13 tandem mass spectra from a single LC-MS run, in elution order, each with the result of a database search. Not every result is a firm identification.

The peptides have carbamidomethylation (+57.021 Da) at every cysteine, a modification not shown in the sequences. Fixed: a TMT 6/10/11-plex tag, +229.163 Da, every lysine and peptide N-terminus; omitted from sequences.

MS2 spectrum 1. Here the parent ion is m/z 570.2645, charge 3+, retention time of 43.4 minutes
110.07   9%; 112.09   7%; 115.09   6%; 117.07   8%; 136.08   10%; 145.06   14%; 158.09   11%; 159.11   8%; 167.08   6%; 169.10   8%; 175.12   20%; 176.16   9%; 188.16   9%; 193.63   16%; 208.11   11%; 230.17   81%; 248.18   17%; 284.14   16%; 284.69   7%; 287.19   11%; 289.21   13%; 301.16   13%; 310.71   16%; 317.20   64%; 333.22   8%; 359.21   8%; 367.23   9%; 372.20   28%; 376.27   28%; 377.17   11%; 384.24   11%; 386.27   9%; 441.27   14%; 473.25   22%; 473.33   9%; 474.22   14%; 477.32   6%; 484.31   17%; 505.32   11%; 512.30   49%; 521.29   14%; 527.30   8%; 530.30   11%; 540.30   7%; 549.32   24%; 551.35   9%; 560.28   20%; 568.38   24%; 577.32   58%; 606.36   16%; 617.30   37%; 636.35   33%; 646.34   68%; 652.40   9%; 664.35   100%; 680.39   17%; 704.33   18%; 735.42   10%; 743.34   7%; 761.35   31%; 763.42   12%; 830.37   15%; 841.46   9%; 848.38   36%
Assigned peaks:
112.09 → imm. R-NH3
117.07 → internal SG-CO
136.08 → imm. Y
145.06 → internal SG
158.09 → y1-NH3
175.12 → y1
230.17 → tag ion
289.21 → a1
301.16 → y3-H3PO4
317.20 → b1
372.20 → y4-H3PO4
473.25 → y5-H3PO4
549.32 → a3
560.28 → y6-H3PO4
577.32 → b3
617.30 → y7-H3PO4
636.35 → a4
646.34 → b4-H2O
664.35 → b4
704.33 → y8-H3PO4
735.42 → a5
761.35 → y9-H3PO4
763.42 → b5
848.38 → y10-H3PO4
Suggested sequence: SPYSVSGSGSTAGS[+79.9663]R
Match confidence: very high, 98%
Elemental formula: C64[13C]4H111N19[15N]O29P

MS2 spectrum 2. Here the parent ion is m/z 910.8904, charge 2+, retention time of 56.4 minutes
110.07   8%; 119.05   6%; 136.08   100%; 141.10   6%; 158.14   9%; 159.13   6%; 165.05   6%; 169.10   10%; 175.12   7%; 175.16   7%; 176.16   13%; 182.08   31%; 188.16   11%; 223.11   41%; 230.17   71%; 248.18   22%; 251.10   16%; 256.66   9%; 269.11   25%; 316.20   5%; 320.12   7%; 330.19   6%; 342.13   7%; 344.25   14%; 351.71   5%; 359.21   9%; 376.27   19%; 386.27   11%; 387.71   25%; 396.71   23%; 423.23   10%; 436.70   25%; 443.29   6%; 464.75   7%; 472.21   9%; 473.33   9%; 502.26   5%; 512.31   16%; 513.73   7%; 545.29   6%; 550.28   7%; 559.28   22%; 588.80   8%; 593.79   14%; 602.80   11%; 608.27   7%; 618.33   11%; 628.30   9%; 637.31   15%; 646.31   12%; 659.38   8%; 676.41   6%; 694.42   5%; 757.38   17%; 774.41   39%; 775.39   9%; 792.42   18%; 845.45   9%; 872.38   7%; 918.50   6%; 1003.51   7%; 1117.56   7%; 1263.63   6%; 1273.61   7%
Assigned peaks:
136.08 → imm. Y
182.08 → y1
230.17 → tag ion
251.10 → y2-H2O
269.11 → y2
386.27 → b1
443.29 → b2
502.26 → b8-H3PO4^2
512.31 → b3-H3PO4
513.73 → b7-H2O^2
559.28 → b9-H3PO4^2
602.80 → b10-H3PO4^2
608.27 → b9^2
646.31 → b11-H3PO4^2
659.38 → b4-H3PO4
774.41 → b5-H3PO4
845.45 → b6-H3PO4
872.38 → b5
1003.51 → b8-H3PO4
1117.56 → b9-H3PO4
Suggested sequence: RGS[+79.9663]FDATGNSSYSY
Match confidence: very high, 99%
Elemental formula: C72[13C]4H111N19[15N]O30P

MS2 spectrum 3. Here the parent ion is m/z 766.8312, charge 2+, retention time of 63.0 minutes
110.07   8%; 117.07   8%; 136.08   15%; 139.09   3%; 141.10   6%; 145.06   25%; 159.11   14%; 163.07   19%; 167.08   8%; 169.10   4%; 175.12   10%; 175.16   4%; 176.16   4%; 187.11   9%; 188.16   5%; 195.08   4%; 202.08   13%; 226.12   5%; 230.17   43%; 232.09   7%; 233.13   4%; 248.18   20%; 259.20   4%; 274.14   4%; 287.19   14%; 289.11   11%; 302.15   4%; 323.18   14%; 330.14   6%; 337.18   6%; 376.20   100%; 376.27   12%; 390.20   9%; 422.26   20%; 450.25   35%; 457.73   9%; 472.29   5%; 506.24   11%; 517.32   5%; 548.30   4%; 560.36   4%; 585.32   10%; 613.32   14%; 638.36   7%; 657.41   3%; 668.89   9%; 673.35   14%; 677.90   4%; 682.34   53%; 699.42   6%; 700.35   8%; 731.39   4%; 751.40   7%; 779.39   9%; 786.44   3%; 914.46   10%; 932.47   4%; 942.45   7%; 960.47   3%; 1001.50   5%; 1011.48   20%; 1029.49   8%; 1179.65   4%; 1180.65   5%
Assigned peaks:
136.08 → imm. Y
145.06 → y2-H2O
163.07 → y2
202.08 → y3-H2O
230.17 → tag ion
232.09 → internal SGS
259.20 → a1
287.19 → b1
289.11 → y4-H2O
422.26 → a2
450.25 → b2
585.32 → a3
613.32 → b3
682.34 → b4-H2O
700.35 → b4
779.39 → b5-H2O
932.47 → a6
942.45 → b6-H2O
960.47 → b6
1029.49 → b7-H3PO4
Suggested sequence: GYYSPYS[+79.9663]VSGSG
Match confidence: low, 45%
Not ruled out: GYYS[+79.9663]PYSVSGSG (very low, 20%); GYYSPYSVSGS[+79.9663]G (very low, 20%); GYYSPYSVS[+79.9663]GSG (very low, 10%)
The peaks do not settle the modification site.

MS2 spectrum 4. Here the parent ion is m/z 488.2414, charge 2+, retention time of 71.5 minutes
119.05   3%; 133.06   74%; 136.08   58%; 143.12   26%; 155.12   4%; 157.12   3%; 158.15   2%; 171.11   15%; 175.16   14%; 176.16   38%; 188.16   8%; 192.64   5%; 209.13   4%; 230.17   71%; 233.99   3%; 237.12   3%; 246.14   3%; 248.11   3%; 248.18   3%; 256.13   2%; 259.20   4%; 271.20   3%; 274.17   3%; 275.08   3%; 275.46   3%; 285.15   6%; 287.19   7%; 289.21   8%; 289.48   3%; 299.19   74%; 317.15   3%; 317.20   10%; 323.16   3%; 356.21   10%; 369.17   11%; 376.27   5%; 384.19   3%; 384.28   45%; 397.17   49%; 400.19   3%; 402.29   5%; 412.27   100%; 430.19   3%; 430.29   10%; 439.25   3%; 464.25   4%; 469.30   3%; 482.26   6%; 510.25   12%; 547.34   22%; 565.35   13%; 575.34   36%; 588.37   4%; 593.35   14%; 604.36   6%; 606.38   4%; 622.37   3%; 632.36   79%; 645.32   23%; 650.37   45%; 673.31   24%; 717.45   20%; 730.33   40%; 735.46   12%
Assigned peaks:
133.06 → y2
136.08 → imm. Y
143.12 → internal GL-CO
171.11 → internal GL
230.17 → tag ion
246.14 → y3
285.15 → y4-H2O
369.17 → a1
397.17 → b1
412.27 → b2-H3PO4
439.25 → p-H3PO4^2
482.26 → a2
510.25 → b2
575.34 → b3-H3PO4
632.36 → b4-H3PO4
645.32 → a3
673.31 → b3
730.33 → b4
Suggested sequence: S[+79.9663]LYGLGG
Match confidence: very high, 98%
Elemental formula: C38[13C]4H68N8[15N]O15P | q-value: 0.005

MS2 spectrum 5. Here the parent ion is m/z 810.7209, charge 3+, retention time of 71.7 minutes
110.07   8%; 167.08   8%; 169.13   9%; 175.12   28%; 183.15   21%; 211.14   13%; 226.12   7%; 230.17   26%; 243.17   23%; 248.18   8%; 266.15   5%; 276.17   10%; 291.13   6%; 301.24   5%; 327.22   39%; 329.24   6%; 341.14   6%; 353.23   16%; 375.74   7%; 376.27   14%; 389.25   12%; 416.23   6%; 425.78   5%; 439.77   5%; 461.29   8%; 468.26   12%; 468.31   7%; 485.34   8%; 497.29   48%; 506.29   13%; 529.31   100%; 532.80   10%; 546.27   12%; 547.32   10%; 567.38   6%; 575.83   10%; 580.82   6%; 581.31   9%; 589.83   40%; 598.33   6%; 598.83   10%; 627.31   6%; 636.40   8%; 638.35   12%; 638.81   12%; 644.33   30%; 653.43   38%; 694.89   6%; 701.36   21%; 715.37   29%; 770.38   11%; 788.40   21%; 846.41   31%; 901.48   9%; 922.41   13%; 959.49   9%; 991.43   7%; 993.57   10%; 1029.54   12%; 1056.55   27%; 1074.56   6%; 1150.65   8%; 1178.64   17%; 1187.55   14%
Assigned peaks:
175.12 → y1
183.15 → internal PL-CO
211.14 → internal PL
226.12 → internal PQ
230.17 → tag ion
243.17 → b2^2
276.17 → y2
301.24 → a1
327.22 → b4-H3PO4^2
329.24 → b1
341.14 → internal PQD
375.74 → b5-H3PO4^2
389.25 → y3
439.77 → b6-H3PO4^2
468.31 → b2-NH3
485.34 → b2
497.29 → b7-H3PO4^2
529.31 → y5-H3PO4
532.80 → b8-H3PO4^2
546.27 → b7^2
567.38 → b3-NH3
589.83 → b9-H3PO4^2
638.35 → b10-H3PO4^2
638.81 → b9^2
653.43 → b4-H3PO4
694.89 → b11-H3PO4^2
959.49 → b6-NH3
993.57 → b7-H3PO4
1178.64 → b9-H3PO4
Suggested sequence: VRVS[+79.9663]PQDANPLMANGT[+79.9663]LTR with an M+1 precursor
Match confidence: low, 45%

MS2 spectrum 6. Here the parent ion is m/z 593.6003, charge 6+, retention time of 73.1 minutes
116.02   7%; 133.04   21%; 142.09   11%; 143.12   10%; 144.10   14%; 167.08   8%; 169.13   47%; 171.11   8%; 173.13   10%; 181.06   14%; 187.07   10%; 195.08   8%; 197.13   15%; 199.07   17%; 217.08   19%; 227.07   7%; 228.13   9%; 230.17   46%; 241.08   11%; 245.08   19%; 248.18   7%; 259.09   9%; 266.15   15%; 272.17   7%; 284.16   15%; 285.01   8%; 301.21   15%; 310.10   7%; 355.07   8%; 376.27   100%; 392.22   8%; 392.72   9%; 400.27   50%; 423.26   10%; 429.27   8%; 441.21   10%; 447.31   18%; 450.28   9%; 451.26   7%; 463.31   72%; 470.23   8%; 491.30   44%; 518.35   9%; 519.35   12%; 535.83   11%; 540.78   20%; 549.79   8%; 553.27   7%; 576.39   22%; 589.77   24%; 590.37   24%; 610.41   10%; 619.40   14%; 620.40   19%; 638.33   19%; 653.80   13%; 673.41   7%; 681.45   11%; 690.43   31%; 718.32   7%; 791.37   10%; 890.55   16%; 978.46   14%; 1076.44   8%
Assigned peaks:
133.04 → imm. C(cam)
230.17 → tag ion
266.15 → internal PVS-H2O
284.16 → internal PVS
376.27 → y1
392.22 → b5-H3PO4^2
392.72 → b5-H3PO4^2+i
441.21 → b5^2
463.31 → y2
576.39 → y3
589.77 → b8-H3PO4^2
653.80 → b9-H3PO4^2
673.41 → y4-NH3
690.43 → y4
718.32 → b10-H3PO4^2
890.55 → y6
Suggested sequence: NVRS[+79.9663]DIS[+79.9663]DQEEDEESEGCPVSINLSK with an M+2 precursor
Match confidence: high, 90%
Elemental formula: C133[13C]8H232N36[15N]2O62P2S

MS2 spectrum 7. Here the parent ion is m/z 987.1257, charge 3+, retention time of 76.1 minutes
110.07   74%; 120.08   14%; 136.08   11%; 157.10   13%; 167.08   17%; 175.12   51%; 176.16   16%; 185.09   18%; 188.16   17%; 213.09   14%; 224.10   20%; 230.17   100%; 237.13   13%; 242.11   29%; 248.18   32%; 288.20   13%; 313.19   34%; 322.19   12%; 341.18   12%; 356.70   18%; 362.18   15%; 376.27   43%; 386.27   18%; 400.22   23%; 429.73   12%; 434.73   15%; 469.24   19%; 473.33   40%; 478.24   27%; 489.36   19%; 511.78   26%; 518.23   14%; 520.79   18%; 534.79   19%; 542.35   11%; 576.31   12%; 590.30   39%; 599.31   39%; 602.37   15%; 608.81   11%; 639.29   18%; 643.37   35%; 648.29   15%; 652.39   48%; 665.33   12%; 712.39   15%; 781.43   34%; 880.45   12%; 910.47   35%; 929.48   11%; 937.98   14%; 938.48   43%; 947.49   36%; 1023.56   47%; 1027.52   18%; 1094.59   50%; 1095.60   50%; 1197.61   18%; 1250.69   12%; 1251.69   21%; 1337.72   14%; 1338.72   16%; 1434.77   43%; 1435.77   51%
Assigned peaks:
110.07 → imm. H
175.12 → y1
224.10 → internal PSG-H2O
230.17 → tag ion
242.11 → internal PSG
288.20 → y2
313.19 → b3-H2O^2
322.19 → b3^2
341.18 → internal PSGV
356.70 → b4-H3PO4^2
386.27 → b1
400.22 → b5-H3PO4^2
643.37 → b3
648.29 → b9-H3PO4^2
652.39 → y6
712.39 → b4-H3PO4
781.43 → y7
910.47 → y8
1023.56 → y9
1094.59 → y10
1095.60 → y10+i
1250.69 → y12
1251.69 → y12+i
1337.72 → y13
1338.72 → y13+i
1434.77 → y14
1435.77 → y14+i
Suggested sequence: RQES[+79.9663]SS[+79.9663]SLEMPSGVALEEGAHVLR with an M+1 precursor
Match confidence: low, 40%
Not ruled out: RQES[+79.9663]SSS[+79.9663]LEMPSGVALEEGAHVLR with an M+1 precursor (very low, 35%); RQES[+79.9663]S[+79.9663]SSLEMPSGVALEEGAHVLR with an M+1 precursor (very low, 10%); RQESS[+79.9663]S[+79.9663]SLEMPSGVALEEGAHVLR with an M+1 precursor (very low, 5%)
The peaks do not settle the modification site.

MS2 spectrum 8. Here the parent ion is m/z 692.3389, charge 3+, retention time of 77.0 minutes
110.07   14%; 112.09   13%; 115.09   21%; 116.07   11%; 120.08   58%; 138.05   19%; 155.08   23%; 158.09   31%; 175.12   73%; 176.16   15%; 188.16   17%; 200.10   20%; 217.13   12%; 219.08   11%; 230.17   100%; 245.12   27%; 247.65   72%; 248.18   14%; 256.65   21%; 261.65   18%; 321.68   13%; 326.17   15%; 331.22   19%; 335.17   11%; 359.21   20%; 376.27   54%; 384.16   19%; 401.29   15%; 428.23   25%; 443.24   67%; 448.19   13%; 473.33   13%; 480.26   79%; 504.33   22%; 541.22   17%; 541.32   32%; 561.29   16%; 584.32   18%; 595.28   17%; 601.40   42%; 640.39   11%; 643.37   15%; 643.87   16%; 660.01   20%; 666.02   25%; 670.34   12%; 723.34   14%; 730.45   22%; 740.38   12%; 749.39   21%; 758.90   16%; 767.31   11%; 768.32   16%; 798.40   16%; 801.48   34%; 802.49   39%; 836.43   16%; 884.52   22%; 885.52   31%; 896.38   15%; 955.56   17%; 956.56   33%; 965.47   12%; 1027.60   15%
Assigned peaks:
112.09 → imm. R-NH3
120.08 → imm. F
158.09 → y1-NH3
175.12 → y1
230.17 → tag ion
245.12 → y2-NH3
331.22 → a1
359.21 → b1
428.23 → b2-H3PO4
480.26 → y4
541.32 → b3-H3PO4
561.29 → y9^2
595.28 → y5
640.39 → b4-H3PO4
723.34 → y6
749.39 → b11-H3PO4^2
836.43 → y7
965.47 → y8
Suggested sequence: ES[+79.9663]LVTDRELQDAFSR
Match confidence: very high, 98%
Elemental formula: C82[13C]4H141N23[15N]O33P

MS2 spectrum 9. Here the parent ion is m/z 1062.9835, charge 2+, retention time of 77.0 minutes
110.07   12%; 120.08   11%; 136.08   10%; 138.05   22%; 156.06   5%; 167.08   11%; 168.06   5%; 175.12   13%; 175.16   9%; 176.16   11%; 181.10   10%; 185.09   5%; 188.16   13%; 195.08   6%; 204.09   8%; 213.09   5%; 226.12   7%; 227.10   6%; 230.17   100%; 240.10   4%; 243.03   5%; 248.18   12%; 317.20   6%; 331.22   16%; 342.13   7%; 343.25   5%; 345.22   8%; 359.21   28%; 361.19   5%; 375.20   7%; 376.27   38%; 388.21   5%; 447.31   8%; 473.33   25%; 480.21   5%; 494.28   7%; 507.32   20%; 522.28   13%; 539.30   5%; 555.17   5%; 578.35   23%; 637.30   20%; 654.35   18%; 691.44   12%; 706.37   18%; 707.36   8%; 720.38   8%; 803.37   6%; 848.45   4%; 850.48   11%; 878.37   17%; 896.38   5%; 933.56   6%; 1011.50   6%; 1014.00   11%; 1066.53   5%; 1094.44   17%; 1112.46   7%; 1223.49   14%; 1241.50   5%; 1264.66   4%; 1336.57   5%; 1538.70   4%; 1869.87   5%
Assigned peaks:
136.08 → imm. Y
230.17 → tag ion
331.22 → a1
359.21 → b1
376.27 → y1
494.28 → a2
507.32 → y2
522.28 → b2
578.35 → y3
637.30 → b3
691.44 → y4
878.37 → b6-H3PO4
933.56 → y6
1014.00 → p-H3PO4^2
1094.44 → b8-H3PO4
1223.49 → b9-H3PO4
1264.66 → y9
1336.57 → b10-H3PO4
Suggested sequence: EYDS[+79.9663]GDTDEIIAMK
Match confidence: moderate, 65%
Not ruled out: EYDSGDT[+79.9663]DEIIAMK (very low, 35%)
The peaks do not settle the modification site.

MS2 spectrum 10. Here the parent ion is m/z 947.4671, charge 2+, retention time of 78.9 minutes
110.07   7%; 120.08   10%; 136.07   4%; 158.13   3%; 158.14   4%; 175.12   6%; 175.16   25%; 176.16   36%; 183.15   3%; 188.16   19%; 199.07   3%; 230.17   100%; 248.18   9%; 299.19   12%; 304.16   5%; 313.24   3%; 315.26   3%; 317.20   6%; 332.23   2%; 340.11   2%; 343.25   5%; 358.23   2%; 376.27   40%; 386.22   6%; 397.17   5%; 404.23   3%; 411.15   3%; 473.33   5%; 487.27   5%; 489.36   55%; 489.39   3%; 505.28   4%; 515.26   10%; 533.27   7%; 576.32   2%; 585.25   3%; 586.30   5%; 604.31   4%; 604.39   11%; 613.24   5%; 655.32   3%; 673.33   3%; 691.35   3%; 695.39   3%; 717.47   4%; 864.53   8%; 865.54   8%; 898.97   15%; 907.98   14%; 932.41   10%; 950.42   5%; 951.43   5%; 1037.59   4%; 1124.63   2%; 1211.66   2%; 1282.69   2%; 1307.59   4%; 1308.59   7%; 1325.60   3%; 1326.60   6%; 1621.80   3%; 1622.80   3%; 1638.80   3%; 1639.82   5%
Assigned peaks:
120.08 → imm. F
230.17 → tag ion
317.20 → b1
376.27 → y1
386.22 → b2-H2O
404.23 → b2
489.36 → y2
505.28 → a3
515.26 → b3-H2O
533.27 → b3
576.32 → a4
586.30 → b4-H2O
604.31 → b4
604.39 → y3
673.33 → b5-H2O
691.35 → b5
717.47 → y4
864.53 → y5
865.54 → y5+i
932.41 → b8-H3PO4
1307.59 → b11-H3PO4
Suggested sequence: SSEASS[+79.9663]GDFLDLK
Match confidence: high, 85%
Not ruled out: SSEAS[+79.9663]SGDFLDLK (very low, 10%)
The peaks do not settle the modification site.
Elemental formula: C73[13C]8H131N16[15N]2O31P | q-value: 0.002

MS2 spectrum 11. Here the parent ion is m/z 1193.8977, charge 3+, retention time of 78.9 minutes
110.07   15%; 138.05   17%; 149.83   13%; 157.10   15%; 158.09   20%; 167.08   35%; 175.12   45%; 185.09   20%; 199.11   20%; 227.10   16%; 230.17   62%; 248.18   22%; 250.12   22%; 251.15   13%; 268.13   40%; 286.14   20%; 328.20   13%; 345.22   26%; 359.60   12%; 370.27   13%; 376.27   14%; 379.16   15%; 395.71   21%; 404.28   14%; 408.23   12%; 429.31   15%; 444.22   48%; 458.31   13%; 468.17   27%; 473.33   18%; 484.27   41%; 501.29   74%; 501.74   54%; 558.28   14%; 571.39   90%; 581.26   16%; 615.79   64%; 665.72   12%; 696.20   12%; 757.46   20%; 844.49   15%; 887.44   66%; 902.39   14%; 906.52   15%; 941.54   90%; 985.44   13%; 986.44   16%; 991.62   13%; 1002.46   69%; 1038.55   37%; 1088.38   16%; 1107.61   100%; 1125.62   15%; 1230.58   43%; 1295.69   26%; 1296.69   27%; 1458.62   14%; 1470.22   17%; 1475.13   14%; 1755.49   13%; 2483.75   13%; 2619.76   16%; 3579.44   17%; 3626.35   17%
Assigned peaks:
158.09 → y1-NH3
175.12 → y1
230.17 → tag ion
251.15 → b2^2
268.13 → internal TPS-H2O
286.14 → internal TPS
328.20 → y3-NH3
345.22 → y3
458.31 → y4
484.27 → b2-NH3
501.29 → b2
571.39 → y5
757.46 → y7
844.49 → y8
941.54 → y9
1107.61 → y11-H3PO4
1295.69 → y13-H3PO4
1296.69 → y13-H3PO4+i
Suggested sequence: RDPSSNDINGGMEPTPSTVSTPS[+79.9663]PSADLLGLR with an M+2 precursor
Match confidence: low, 40%
Not ruled out: RDPSSNDINGGMEPTPSTVST[+79.9663]PSPSADLLGLR with an M+2 precursor (very low, 30%); RDPSSNDINGGMEPTPSTVS[+79.9663]TPSPSADLLGLR with an M+2 precursor (very low, 10%)
The peaks do not settle the modification site.

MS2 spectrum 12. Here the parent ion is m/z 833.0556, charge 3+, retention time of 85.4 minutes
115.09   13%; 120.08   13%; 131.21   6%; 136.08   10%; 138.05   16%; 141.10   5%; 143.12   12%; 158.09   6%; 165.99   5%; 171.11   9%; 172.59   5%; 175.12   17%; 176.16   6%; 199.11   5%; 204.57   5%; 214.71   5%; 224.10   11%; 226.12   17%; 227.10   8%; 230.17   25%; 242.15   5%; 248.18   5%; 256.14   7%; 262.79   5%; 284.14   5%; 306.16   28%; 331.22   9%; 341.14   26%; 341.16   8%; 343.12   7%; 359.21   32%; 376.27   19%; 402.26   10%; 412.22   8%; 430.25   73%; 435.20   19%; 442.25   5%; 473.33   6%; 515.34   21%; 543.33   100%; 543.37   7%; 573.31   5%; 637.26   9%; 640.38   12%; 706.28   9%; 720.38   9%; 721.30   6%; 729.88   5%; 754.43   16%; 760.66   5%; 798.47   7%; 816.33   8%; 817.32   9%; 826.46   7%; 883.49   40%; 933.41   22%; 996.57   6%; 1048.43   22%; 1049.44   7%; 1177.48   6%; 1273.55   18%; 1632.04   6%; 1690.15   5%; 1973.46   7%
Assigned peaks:
143.12 → internal GL-CO
158.09 → y1-NH3
171.11 → internal GL
175.12 → y1
199.11 → internal EP-CO
226.12 → internal PQ
227.10 → internal EP
230.17 → tag ion
256.14 → internal PW-CO
284.14 → internal PW
306.16 → y2
331.22 → a1
341.14 → internal PQD
341.16 → internal PWG
359.21 → b1
402.26 → a2
430.25 → b2
435.20 → y3
515.34 → a3
543.33 → b3
637.26 → y5
640.38 → b4
706.28 → y6-H3PO4
798.47 → a5
826.46 → b5
883.49 → b6
933.41 → y8-H3PO4
996.57 → b7
1048.43 → y9-H3PO4
1273.55 → y11-H3PO4
Suggested sequence: EALPWGLEPQDVQS[+79.9663]SDEMR with an M+1 precursor
Match confidence: high, 95%
Elemental formula: C101[13C]4H164N26[15N]O39PS | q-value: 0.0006

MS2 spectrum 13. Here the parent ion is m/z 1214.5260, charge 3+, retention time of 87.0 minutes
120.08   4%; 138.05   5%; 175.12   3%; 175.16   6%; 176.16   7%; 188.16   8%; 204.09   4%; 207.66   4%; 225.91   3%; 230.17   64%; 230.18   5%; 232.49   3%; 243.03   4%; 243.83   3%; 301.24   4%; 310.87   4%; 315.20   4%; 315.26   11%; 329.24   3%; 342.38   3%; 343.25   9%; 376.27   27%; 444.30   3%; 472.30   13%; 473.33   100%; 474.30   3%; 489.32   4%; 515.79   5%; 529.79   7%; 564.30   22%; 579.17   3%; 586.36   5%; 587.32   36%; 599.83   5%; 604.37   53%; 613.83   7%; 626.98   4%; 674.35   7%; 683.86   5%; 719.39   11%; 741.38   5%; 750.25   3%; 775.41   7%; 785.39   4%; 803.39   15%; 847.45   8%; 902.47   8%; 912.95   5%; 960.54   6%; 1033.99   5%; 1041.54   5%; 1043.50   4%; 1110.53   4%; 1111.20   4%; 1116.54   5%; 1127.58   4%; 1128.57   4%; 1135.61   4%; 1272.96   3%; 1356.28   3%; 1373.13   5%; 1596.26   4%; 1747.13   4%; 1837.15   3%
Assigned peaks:
120.08 → imm. F
230.17 → tag ion
315.26 → a1
343.25 → b1
376.27 → y1
444.30 → a2
472.30 → b2
473.33 → y2
529.79 → b7^2
564.30 → b8-H3PO4^2
586.36 → y3-H2O
587.32 → b3
604.37 → y3
613.83 → b9-H3PO4^2
674.35 → b4
719.39 → y4
785.39 → b5-H2O
803.39 → b5
847.45 → y5
902.47 → b6
960.54 → y6
1041.54 → b7-NH3
1127.58 → b8-H3PO4
Suggested sequence: LEDSEVRS[+79.9663]VASNQSEMEFS[+79.9663]S[+79.9663]LQDMPK
Match confidence: very low, 25%
Not ruled out: LEDSEVRS[+79.9663]VAS[+79.9663]NQSEMEFSS[+79.9663]LQDMPK (very low, 20%); LEDSEVRS[+79.9663]VASNQS[+79.9663]EMEFSS[+79.9663]LQDMPK (very low, 20%); LEDSEVRS[+79.9663]VAS[+79.9663]NQSEMEFS[+79.9663]SLQDMPK (very low, 15%)
The peaks do not settle the modification site.

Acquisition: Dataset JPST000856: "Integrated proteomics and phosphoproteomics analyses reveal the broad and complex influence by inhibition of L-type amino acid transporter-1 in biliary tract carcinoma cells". Sample: Homo sapiens. Sample details: strain: KKU-213; material: biliary tract cancer cells; extract: IMAC phosphopeptide enrichment. Enzyme used for proteolysis: trypsin. What were the spectra measured on? Q Exactive.